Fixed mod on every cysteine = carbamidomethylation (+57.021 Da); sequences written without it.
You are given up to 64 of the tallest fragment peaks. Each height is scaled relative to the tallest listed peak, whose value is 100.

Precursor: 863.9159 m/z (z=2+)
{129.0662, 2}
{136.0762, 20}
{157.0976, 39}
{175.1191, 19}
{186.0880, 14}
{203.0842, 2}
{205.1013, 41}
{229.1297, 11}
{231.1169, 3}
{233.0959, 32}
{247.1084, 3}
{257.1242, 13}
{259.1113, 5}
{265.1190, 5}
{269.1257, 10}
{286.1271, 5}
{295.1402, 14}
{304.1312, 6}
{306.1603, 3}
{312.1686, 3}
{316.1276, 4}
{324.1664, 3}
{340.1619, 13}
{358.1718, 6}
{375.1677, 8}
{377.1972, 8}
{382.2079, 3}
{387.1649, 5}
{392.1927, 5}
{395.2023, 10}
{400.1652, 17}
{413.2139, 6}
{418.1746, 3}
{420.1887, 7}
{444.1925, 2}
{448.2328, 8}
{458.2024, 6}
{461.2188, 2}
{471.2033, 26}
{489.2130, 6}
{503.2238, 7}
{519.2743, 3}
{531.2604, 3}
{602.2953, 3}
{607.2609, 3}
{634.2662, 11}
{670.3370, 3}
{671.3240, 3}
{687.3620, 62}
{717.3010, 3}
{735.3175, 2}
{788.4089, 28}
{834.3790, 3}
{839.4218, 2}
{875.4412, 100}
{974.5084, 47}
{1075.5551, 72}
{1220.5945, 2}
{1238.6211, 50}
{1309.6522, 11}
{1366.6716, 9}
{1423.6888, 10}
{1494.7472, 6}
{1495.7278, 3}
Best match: (fo)-M(ox)NKLANMRHWPER, unlikely, 35%
Measured neutral mass: 1725.817 Da
Assigned peaks: 175.1191 is y1, 400.1652 is b3-18, 418.1746 is b3, 531.2604 is b4, 602.2953 is b5, 1309.6522 is y10

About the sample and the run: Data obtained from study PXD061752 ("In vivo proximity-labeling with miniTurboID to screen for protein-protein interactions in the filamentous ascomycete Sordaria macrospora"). This sample is of Sordaria macrospora origin. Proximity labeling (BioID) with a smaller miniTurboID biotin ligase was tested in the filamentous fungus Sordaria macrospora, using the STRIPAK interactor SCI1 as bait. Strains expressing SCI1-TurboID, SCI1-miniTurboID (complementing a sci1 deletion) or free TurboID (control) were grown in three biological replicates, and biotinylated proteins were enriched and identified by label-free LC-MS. Sample details: material: mycelium, biotin affinity-enriched proteins; medium: Biomalt maize medium. Proteolysis was carried out with trypsin. Instrument: Q Exactive HF. Note that fragments of known charge are reported as if singly charged.